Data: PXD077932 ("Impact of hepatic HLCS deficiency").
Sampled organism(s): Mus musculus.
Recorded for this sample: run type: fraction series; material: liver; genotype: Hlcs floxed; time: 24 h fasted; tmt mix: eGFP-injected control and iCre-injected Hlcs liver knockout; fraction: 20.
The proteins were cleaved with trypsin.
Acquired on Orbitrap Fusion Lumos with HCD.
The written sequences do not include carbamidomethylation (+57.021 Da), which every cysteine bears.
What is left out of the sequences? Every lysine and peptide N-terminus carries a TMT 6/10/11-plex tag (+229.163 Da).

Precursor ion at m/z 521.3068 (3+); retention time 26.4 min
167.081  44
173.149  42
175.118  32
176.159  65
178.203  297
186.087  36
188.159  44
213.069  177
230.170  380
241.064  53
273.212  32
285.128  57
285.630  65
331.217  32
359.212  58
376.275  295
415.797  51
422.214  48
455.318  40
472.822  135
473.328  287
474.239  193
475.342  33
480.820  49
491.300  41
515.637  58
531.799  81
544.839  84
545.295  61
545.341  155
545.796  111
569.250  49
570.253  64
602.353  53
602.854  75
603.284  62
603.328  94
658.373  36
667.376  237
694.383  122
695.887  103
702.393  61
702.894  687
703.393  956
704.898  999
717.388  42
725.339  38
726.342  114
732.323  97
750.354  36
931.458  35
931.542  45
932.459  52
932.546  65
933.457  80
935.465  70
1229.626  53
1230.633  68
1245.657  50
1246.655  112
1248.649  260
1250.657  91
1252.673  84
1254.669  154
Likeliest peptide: EDEEKPK
Est. probability: 98%
Modified residues: only the fixed ones
Molecular formula: C60[13C]12H119N12[15N]3O22
Calculated monoisotopic mass: 1560.8968 Da
Precursor error: +1.1 ppm
Measured neutral mass: 1560.899 Da
Order not shown by the fragments: none
Fragment annotation: 230.170 (cleaved tag), 331.217 (a1), 359.212 (b1), 376.275 (y1), 415.797 (y3++), 455.318 (y2-H2O), 473.328 (y2), 474.239 (b2), 544.839 (y5++), 545.295 (b5++), 602.353 (y6++), 602.854 (y6++ iso1), 603.284 (b3), 732.323 (b4)